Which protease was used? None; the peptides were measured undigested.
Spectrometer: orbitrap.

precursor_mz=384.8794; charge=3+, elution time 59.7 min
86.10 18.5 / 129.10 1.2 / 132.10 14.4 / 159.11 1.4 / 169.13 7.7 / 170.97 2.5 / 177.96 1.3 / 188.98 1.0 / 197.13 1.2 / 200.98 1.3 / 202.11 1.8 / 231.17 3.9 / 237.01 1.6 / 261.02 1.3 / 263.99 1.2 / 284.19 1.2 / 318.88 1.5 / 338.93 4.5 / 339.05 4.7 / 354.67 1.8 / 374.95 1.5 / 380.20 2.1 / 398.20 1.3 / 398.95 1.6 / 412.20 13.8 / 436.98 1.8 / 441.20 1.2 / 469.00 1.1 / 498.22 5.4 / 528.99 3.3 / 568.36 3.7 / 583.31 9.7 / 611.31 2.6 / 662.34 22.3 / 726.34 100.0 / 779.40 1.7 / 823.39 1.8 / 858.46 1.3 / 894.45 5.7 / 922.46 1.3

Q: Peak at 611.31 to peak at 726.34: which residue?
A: The distance between the peaks is 115.03, which fits the residue mass of aspartate (D), 115.03.

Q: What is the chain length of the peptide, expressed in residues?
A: The peptide is 10 residues long.

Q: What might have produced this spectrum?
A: RM[+15.9949]HGIDPVVL
Estimated probability: 99%
Close rivals: none close

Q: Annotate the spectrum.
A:
  86.10 immonium L/I
  132.10 y1
  169.13 internal PV-CO
  197.13 internal PV
  231.17 y2
  354.67 b6-H2O^2
  412.20 b7^2
  441.20 b3
  498.22 b4
  583.31 a5
  611.31 b5
  662.34 b6-CH4SO
  726.34 b6
  823.39 b7
  858.46 b8-CH4SO
  922.46 b8

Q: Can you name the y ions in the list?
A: y1 and y2.

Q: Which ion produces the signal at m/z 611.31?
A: The peak at m/z 611.31 is assigned to b5, which represents the first 5 residues (RMHGI), charge 1+.

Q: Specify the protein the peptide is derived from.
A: Tetraspanin-14 (TSPAN14, Q8NG11), residues 55 to 64.